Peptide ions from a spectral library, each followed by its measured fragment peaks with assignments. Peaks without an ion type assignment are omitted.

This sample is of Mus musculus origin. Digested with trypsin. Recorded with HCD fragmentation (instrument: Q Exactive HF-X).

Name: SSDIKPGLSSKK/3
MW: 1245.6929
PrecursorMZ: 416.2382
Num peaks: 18
129.10 999 y1-H2O
130.09 104 y1-NH3
147.08 296 a2
147.11 195 y1
157.06 44 b2-H2O
175.07 161 b2
270.15 76 internal-LSS-H2O
288.16 40 internal-LSS
358.72 58 y7²⁺
422.77 163 y8²⁺
449.27 83 y4
479.31 92 y9²⁺
536.82 147 y10²⁺
570.32 80 internal-PGLSSK
580.34 119 y11²⁺
698.42 69 y7-H2O
716.43 522 y7
844.52 45 y8
How sure: 99%

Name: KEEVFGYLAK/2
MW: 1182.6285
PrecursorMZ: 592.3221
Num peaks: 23
84.08 843 imm K-NH3
86.10 248 imm L/I
101.11 77 a1
120.08 100 imm F
129.10 999 y1-H2O
130.09 144 y1-NH3
136.08 176 imm Y
147.11 249 y1
200.14 92 y2-H2O
201.12 55 y2-NH3
218.15 229 y2
240.13 151 b2-H2O
258.15 73 b2
331.23 87 y3
551.32 91 y5
583.81 127 prec-NH3²⁺
690.34 67 b6
698.38 137 y6
797.45 73 y7
853.41 87 b7
926.50 161 y8
966.49 55 b8
1055.53 138 y9
How sure: 99%